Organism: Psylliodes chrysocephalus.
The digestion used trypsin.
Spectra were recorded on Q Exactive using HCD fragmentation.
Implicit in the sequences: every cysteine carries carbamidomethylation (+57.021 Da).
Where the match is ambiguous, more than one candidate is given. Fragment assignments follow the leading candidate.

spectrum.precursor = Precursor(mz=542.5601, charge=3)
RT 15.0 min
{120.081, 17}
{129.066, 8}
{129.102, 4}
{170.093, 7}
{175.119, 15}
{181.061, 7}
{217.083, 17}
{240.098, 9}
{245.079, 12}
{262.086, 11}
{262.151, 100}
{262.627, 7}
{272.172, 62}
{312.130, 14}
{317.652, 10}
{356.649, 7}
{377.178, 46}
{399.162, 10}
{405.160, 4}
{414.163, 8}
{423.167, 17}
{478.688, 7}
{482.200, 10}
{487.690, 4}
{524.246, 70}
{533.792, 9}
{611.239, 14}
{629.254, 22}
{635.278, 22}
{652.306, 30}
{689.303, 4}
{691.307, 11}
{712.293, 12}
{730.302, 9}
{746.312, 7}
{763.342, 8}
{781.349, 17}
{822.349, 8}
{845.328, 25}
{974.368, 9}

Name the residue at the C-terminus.
It is arginine (R).

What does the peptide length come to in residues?
It has 14 residues.

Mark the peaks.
{"Imm-F": 120.081, "y1": 175.119, "internal TD": 217.083, "internal DE": 245.079, "y2": 262.151, "y4++": 262.627, "b3": 312.130, "y5-H2O++": 317.652, "b7-H2O++": 356.649, "y3": 377.178, "b4": 399.162, "b8-H2O++": 414.163, "b8++": 423.167, "b9-H2O++": 478.688, "b5-H2O": 482.200, "b9++": 487.690, "y4": 524.246, "b6-H2O": 611.239, "b6": 629.254, "y5-NH3": 635.278, "y5": 652.306, "b7-H2O": 712.293, "b7": 730.302, "y6-H2O": 763.342, "y6": 781.349, "b8": 845.328, "b9": 974.368}

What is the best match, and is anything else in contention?
  SSHSTETDEQFDSR - very strong

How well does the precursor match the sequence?
Error -1.0 ppm vs. calculated m/z 542.5607.

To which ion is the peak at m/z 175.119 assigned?
Identity of m/z 175.119: y1 - the last residue (R), charge 1+.

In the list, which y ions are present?
y1, y2, y3, y4, y5 and y6.